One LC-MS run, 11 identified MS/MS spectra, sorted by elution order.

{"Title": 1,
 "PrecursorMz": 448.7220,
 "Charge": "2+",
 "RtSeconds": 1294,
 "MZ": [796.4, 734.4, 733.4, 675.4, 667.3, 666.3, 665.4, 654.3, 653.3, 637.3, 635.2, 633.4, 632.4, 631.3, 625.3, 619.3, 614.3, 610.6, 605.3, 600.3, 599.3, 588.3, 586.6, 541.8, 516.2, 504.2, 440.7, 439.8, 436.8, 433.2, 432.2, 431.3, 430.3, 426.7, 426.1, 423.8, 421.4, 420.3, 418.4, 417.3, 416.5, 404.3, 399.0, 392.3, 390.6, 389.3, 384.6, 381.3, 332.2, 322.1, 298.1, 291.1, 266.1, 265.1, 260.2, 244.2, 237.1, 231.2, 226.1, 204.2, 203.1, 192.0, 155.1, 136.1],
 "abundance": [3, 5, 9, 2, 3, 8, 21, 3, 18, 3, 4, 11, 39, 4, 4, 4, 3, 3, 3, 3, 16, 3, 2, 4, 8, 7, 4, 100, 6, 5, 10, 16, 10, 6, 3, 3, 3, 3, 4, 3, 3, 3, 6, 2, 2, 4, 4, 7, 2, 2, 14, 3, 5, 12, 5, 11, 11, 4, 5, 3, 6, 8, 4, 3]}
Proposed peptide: YTQDEIK (98%)
Mods: none
Molecular formula: C39H61N9O15
Annotation: y2+ = 260.2, y3+ = 389.3, y4+ = 504.2, y5+ = 632.4, y6+ = 733.4, b2+ = 265.1, b5+ = 637.3, y5-H2O+ = 614.3, b5-H2O+ = 619.3, a2+ = 237.1, prec-H2O++ = 439.8, y5+ isotope = 633.4, y6+ isotope = 734.4

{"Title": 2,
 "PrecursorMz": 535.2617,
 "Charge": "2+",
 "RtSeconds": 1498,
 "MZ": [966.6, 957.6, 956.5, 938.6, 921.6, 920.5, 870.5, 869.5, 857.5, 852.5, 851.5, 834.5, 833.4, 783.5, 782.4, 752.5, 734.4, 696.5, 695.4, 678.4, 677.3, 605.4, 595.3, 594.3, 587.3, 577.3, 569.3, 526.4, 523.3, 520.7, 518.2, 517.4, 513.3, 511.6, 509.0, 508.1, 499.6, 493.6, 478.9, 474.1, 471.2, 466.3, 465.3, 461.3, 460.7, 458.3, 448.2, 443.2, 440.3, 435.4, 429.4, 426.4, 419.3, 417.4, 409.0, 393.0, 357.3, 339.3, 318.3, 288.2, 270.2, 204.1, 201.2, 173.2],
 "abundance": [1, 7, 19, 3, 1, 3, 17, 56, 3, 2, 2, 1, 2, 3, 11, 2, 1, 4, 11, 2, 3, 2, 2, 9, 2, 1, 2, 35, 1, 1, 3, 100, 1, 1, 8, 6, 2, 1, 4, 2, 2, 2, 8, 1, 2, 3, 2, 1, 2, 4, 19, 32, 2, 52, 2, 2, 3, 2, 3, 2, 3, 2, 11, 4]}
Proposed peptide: ISSSTEFNGK (99%)
Mods: none
Molecular formula: C45H72N12O18
Annotation: y3+ = 318.3, y4+ = 465.3, y5+ = 594.3, y6+ = 695.4, y7+ = 782.4, y8+ = 869.5, y8++ = 435.4, y9+ = 956.5, y9++ = 478.9, b2+ = 201.2, b6+ = 605.4, y6-H2O+ = 677.3, y6-H2O++ = 339.3, y8-H2O+ = 851.5, y8-H2O++ = 426.4, y9-H2O+ = 938.6, b3-H2O+ = 270.2, b4-H2O+ = 357.3, b5-H2O+ = 458.3, a2+ = 173.2, prec-H2O++ = 526.4, y4+ isotope = 466.3, y5+ isotope = 595.3, y6+ isotope = 696.5, y7+ isotope = 783.5, y8+ isotope = 870.5, y9+ isotope = 957.6

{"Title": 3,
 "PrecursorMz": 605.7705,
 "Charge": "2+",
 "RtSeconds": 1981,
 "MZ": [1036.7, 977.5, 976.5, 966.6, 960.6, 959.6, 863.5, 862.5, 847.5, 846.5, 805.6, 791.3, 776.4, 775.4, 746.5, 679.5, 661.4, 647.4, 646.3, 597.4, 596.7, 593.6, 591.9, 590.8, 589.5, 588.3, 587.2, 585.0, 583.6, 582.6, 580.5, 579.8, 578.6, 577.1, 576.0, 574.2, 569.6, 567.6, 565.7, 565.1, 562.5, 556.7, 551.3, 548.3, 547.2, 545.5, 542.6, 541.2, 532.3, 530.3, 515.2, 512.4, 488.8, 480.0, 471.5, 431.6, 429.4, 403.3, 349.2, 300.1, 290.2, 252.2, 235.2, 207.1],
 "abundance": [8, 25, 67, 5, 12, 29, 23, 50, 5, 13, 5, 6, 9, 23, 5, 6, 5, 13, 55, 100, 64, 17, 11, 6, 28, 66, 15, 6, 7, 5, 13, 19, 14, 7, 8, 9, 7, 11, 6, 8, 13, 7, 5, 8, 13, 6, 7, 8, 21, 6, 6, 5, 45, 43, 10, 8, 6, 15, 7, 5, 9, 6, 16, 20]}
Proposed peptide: SFNSENELDR (99%)
Mods: none
Molecular formula: C49H75N15O21
Annotation: y2+ = 290.2, y3+ = 403.3, y4+ = 532.3, y5+ = 646.3, y6+ = 775.4, y7+ = 862.5, y8+ = 976.5, y8++ = 488.8, y9++ = 562.5, b2+ = 235.2, b3+ = 349.2, y4-NH3+ = 515.2, y8-H2O++ = 480.0, b5-H2O+ = 547.2, b6-H2O+ = 661.4, b7-NH3+ = 791.3, a2+ = 207.1, prec-H2O++ = 596.7, y5+ isotope = 647.4, y6+ isotope = 776.4, y7+ isotope = 863.5, y8+ isotope = 977.5

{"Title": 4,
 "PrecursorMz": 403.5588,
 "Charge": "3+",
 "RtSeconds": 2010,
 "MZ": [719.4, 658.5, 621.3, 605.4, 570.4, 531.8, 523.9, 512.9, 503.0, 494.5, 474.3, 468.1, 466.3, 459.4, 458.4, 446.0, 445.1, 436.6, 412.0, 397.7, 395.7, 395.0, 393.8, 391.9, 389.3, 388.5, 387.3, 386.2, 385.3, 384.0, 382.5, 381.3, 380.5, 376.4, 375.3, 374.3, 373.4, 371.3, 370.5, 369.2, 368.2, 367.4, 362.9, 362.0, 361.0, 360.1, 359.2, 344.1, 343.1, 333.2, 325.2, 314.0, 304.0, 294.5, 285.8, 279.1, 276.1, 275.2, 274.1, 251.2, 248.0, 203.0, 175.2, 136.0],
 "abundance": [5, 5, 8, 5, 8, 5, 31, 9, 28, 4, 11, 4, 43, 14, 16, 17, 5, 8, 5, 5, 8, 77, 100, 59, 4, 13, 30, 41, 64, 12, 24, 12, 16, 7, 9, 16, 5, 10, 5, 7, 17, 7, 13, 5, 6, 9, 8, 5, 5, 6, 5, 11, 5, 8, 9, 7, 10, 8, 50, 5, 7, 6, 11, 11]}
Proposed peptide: KTEVYNSIVR (99%)
Mods: none
Molecular formula: C53H89N15O17
Annotation: y1+ = 175.2, y2+ = 274.1, y4+ = 474.3, b3+ = 359.2, b4+ = 458.4, b5+ = 621.3, b6++ = 368.2, imm(Y) = 136.0

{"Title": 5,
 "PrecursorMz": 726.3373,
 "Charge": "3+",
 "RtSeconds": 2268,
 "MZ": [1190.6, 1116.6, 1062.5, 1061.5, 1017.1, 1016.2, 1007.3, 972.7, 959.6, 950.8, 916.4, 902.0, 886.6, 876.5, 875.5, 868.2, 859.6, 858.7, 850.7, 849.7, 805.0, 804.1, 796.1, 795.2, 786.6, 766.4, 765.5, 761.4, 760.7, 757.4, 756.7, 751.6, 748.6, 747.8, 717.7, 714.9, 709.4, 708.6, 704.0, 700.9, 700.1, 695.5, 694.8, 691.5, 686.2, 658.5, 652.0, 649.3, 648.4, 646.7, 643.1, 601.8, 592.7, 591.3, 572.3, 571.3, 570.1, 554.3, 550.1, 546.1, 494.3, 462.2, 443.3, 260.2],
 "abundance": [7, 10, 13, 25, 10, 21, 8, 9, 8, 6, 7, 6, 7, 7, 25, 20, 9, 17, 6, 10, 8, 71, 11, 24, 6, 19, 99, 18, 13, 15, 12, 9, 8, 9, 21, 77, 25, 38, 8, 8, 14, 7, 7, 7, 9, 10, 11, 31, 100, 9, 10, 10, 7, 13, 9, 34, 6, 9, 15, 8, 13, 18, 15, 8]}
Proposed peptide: SQNLQSNNTEGENLGESDIK (99%)
Mods: none
Molecular formula: C86H141N27O39
Annotation: y2+ = 260.2, y4+ = 462.2, y5+ = 591.3, y6+ = 648.4, y7+ = 761.4, y8+ = 875.5, y10+ = 1061.5, y11+ = 1190.6, y12++ = 646.7, y14++ = 760.7, y15++ = 804.1, y16++ = 868.2, b4+ = 443.3, b5+ = 571.3, b8+ = 886.6, b10+ = 1116.6, b12++ = 652.0, b13++ = 708.6, b14++ = 765.5, b17++ = 902.0, b19++ = 1016.2, b5-NH3+ = 554.3, b13-H2O++ = 700.1, b5+ isotope = 572.3, y6+ isotope = 649.3, y8+ isotope = 876.5, y10+ isotope = 1062.5

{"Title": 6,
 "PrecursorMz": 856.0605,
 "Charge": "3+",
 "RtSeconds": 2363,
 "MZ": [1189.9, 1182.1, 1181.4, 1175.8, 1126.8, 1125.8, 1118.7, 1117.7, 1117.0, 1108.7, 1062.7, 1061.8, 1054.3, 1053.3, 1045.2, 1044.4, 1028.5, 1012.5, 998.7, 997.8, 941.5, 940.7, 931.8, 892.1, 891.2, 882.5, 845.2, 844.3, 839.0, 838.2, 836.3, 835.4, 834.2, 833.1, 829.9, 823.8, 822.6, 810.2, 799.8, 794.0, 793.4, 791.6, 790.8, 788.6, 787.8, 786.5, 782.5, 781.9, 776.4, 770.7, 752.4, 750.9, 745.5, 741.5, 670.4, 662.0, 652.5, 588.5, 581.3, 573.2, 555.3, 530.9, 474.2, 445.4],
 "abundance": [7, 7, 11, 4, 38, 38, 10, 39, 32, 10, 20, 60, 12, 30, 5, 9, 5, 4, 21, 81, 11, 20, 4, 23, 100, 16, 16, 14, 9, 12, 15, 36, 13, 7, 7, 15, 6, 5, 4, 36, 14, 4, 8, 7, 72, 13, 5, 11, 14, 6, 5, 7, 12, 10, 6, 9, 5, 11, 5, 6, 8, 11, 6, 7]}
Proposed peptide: TSQQQNVNSEQFDLGNEEENKK (99%)
Mods: none
Molecular formula: C104H164N32O44
Annotation: y6+ = 776.4, y9++ = 530.9, y10+ = 1175.8, y11++ = 662.0, y13++ = 790.8, y14++ = 834.2, y15++ = 891.2, y16++ = 940.7, y17++ = 997.8, y18++ = 1061.8, y19++ = 1125.8, y20++ = 1189.9, b4+ = 445.4, b5+ = 573.2, b7+ = 786.5, b5-H2O+ = 555.3, b6-NH3+ = 670.4, y10++ or y15-H2O+++ = 588.5

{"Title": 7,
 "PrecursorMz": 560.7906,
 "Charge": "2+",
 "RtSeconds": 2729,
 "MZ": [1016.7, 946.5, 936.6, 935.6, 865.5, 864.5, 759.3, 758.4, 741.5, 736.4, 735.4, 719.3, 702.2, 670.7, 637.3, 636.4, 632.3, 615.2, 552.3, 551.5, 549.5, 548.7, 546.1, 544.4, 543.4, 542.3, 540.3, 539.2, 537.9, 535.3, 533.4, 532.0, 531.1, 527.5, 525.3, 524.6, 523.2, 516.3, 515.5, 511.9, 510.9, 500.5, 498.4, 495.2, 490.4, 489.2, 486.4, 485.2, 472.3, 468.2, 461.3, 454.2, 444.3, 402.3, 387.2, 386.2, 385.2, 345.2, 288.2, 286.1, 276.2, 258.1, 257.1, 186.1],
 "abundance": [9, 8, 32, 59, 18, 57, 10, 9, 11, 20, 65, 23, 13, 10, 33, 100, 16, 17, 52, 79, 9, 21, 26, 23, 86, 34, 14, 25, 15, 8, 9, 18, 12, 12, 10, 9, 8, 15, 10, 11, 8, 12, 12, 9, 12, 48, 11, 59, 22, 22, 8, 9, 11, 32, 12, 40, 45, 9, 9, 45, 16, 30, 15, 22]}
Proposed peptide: NAAEVFSGGIR (99%)
Mods: none
Molecular formula: C48H77N15O16
Annotation: y2+ = 288.2, y3+ = 345.2, y4+ = 402.3, y5+ = 489.2, y6+ = 636.4, y7+ = 735.4, y8+ = 864.5, y9+ = 935.6, b2+ = 186.1, b3+ = 257.1, b5+ = 485.2, b6+ = 632.3, b7+ = 719.3, b10+ = 946.5, y4-NH3+ = 385.2, y5-NH3+ = 472.3, b6-NH3+ = 615.2, b8-H2O+ = 758.4, b8-NH3+ = 759.3, b5-NH3+ or y9++ = 468.2, prec-H2O++ = 551.5, b5+ isotope = 486.4, y5+ isotope = 490.4, y6+ isotope = 637.3, y7+ isotope = 736.4, y8+ isotope = 865.5, y9+ isotope = 936.6

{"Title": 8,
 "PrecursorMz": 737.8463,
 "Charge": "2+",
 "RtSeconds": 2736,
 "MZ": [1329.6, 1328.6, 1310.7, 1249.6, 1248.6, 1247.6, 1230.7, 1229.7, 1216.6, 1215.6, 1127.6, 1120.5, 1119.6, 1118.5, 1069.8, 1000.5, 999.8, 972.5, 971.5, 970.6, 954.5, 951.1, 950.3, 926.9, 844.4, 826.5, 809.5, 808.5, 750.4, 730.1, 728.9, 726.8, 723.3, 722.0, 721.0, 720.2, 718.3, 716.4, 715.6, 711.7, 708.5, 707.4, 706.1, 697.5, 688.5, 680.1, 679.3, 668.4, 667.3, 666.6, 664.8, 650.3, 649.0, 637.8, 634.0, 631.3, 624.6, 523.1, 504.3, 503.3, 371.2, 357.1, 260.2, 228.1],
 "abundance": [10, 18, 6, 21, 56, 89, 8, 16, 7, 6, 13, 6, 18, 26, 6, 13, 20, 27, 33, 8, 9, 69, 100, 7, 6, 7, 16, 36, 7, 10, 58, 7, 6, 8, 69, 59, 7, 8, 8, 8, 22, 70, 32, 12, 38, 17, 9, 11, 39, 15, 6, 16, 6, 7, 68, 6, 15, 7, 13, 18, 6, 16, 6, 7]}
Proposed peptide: VQEM[Oxidation]YTGFNEIK (99%)
Mods: oxidation on M4
Molecular formula: C65H99N15O22S
Annotation: y2+ = 260.2, y4+ = 503.3, y6+ = 707.4, y7+ = 808.5, y8+ = 971.5, y9+ = 1118.5, y10+ = 1247.6, y10++ = 624.6, y11++ = 688.5, b2+ = 228.1, b3+ = 357.1, b5+ = 667.3, b10+ = 1215.6, b11+ = 1328.6, y3-H2O+ = 371.2, y11-H2O++ = 679.3, b6-H2O+ = 750.4, b11-H2O+ = 1310.7, b5-NH3+ or y5+ = 650.3, y8-NH3+ or b8-H2O+ = 954.5, prec-H2O++ = 728.9, b5+ isotope = 668.4, y6+ isotope = 708.5, y7+ isotope = 809.5, y9+ isotope = 1119.6, y10+ isotope = 1248.6, b11+ isotope = 1329.6

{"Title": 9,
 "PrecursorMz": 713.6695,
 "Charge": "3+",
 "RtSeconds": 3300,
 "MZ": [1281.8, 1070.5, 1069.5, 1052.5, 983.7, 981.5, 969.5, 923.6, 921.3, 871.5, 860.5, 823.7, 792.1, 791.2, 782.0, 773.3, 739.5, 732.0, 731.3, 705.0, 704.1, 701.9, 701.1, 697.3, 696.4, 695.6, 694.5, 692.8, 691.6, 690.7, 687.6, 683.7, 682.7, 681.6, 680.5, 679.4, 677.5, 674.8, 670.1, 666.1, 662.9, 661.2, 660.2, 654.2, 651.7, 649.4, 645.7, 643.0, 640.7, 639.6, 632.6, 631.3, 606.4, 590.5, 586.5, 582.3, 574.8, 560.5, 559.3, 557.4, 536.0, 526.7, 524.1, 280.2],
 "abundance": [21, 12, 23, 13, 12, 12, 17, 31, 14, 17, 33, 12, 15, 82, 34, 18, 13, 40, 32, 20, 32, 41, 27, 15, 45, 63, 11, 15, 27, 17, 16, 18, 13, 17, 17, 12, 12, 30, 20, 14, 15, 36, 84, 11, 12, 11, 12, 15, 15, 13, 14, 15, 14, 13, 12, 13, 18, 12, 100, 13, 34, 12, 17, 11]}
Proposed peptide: IAEDYM[Oxidation]DNTPLSITPADTR (90%)
Mods: oxidation on M6
Molecular formula: C90H143N23O35S
Annotation: y5+ = 559.3, y5++ = 280.2, y6+ = 660.2, y7+ = 773.3, y8+ = 860.5, y10++ = 536.0, y11++ = 586.5, y13++ = 701.1, b6+ = 739.5, b9+ = 1069.5, b11++ = 640.7, b12++ = 683.7, b14++ = 791.2, b10-H2O++ = 574.8, b11-H2O++ = 631.3, b12-H2O++ = 674.8, b13-H2O++ = 731.3, b14-H2O++ = 782.0, b17-H2O++ = 923.6, y6+ isotope = 661.2

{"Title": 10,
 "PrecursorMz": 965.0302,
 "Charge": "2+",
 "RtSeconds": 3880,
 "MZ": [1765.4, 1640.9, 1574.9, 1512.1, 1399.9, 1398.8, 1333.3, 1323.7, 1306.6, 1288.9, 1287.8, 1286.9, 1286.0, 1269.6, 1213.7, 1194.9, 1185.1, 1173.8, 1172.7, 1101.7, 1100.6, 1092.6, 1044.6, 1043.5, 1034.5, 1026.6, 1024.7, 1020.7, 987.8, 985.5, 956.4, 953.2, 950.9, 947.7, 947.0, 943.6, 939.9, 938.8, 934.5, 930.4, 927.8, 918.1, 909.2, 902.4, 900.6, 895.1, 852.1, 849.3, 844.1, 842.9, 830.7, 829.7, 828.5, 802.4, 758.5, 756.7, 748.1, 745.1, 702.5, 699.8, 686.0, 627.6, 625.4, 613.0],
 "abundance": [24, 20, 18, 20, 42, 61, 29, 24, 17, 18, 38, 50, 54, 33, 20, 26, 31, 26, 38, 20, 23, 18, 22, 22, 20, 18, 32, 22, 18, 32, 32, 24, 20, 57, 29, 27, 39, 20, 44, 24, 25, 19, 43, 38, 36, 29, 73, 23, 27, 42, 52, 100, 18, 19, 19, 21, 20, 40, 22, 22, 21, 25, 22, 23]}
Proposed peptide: IIESSLNEVDKGLIEAAK (99%)
Mods: none
Molecular formula: C84H145N21O30
Annotation: y8+ = 829.7, y10+ = 1043.5, y11+ = 1172.7, y13+ = 1399.9, y16++ = 852.1, b9+ = 985.5, b10+ = 1100.6, b12+ = 1286.0, b13+ = 1398.8, b14++ = 756.7, b15+ = 1640.9, y10-NH3+ = 1026.6, b6-H2O+ = 625.4, prec-H2O++ = 956.4, y8+ isotope = 830.7, b10+ isotope = 1101.7, y11+ isotope = 1173.8

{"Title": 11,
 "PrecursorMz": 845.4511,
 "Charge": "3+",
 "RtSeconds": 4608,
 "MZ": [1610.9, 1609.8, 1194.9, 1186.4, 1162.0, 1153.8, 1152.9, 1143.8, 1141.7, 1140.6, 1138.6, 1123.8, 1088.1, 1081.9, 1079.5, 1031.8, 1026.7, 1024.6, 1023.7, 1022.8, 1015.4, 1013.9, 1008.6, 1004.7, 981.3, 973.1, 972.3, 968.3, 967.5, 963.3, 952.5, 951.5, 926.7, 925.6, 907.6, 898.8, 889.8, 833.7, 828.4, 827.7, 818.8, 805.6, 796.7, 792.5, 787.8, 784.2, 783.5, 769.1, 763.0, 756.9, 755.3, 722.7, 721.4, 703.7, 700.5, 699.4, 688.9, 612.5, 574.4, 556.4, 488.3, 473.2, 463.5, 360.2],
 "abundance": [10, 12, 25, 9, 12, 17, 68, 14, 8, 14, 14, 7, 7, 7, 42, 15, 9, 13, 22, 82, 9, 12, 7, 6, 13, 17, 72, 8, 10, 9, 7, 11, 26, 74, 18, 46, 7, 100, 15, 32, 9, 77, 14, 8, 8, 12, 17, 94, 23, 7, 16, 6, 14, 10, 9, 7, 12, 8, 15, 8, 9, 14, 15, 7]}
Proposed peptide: IVFLTFDDGPSTTNTPQVLDILK (99%)
Mods: none
Molecular formula: C116H184N26O37
Annotation: y4+ = 488.3, y6+ = 700.5, y8+ = 925.6, y8++ = 463.5, y9+ = 1026.7, y10+ = 1140.6, y15++ = 792.5, y18++ = 981.3, y19++ = 1031.8, y20++ = 1088.1, y21++ = 1162.0, b3+ = 360.2, b4+ = 473.2, b5+ = 574.4, b6+ = 721.4, b8+ = 951.5, b15+ = 1609.8, b15++ = 805.6, b18++ = 967.5, b20++ = 1081.9, b21++ = 1138.6, b22++ = 1194.9, y10-NH3+ = 1123.8, y11-H2O++ = 612.5, y15-H2O++ = 783.5, b5-H2O+ = 556.4, b13-H2O++ = 688.9, y17++ or y8-H2O+ = 907.6, y8+ isotope = 926.7, b8+ isotope = 952.5, y10+ isotope = 1141.7, b15+ isotope = 1610.9

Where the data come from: Species of origin: Clostridioides difficile 050-P50-2011. Recorded for this sample: material: cells (cytoplasmic proteome); genotype: wild type; treatment: high iron; dose: 15 µM iron; time: exponential growth phase; medium: Clostridium difficile minimal medium (CDMM). Cleaved with trypsin. Acquisition: CID on LTQ Orbitrap Elite. Fragments were measured at unit resolution, so match them within 0.5 m/z.